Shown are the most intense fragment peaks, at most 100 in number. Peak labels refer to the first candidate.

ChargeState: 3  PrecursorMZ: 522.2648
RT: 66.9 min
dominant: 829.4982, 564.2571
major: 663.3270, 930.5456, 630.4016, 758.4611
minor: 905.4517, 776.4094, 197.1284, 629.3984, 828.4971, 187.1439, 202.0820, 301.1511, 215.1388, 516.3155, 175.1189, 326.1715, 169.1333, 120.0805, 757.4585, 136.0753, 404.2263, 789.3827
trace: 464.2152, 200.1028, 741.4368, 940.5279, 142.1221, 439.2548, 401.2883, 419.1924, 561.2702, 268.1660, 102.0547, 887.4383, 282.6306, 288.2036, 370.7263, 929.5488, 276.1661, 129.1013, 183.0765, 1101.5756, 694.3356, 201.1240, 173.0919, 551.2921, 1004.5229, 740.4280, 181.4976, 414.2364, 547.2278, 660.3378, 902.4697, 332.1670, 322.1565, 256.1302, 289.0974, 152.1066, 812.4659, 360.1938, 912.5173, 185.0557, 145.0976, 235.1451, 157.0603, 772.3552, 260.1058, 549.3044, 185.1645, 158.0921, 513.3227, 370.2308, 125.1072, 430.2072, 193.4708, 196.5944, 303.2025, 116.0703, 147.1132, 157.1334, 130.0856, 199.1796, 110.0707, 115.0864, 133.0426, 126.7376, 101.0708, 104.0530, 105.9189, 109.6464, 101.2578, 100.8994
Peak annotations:
y1 +R: 175.12
y2 +T: 276.17
y3 +Q: 404.23
y4 +C[Carbamidomethyl]: 564.26
y4 2+: 282.63
y5 +V: 663.33
y5 2+: 332.17
y6 +L: 776.41
y7 +E: 905.45
y8 +V: 1004.52
y9 +P: 1101.58
y9 2+: 551.29
b2 +SN: 202.08
b3 +V: 301.15
b4 +Y: 464.22
b5 +P: 561.27
b6 +V: 660.34
b7 +E: 789.38
b8 +L: 902.47
y1-NH3: 158.09
y4-NH3: 547.23
y7-H2O: 887.44
b2-NH3: 185.06
b7-NH3: 772.36
internal PVE: 326.17
internal VYP: 360.19
internal PVEL: 439.25
imm(Q): 101.07
imm(E): 102.05
imm(C(cam)): 133.04
imm(Y): 136.08
Shortlist:
1. SNVYPVELVC[Carbamidomethyl]QTR (almost certain, 99%)
Mass error: +0.7 ppm; Matched intensity: 41%; Protein: Serine/threonine specific protein phosphatase (TGME49_304955, S8G6N7); Species: Toxoplasma gondii; Observed mass: 1563.773 Da
Likely also present: LTAQIDILR, 2+, precursor 521.82. Ions: b2 215.14, y2 288.20, y3 401.29, b4 414.24, y4 516.32, y5 629.40, y6 757.46, y7 828.50, y8 929.55

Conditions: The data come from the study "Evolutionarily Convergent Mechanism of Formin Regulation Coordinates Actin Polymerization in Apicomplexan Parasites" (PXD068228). organism=Toxoplasma gondii ME49. Experimental condition: strain: ME49; extract: in-gel tryptic digest. Proteins were cut into peptides with trypsin. These spectra were measured on Orbitrap Eclipse.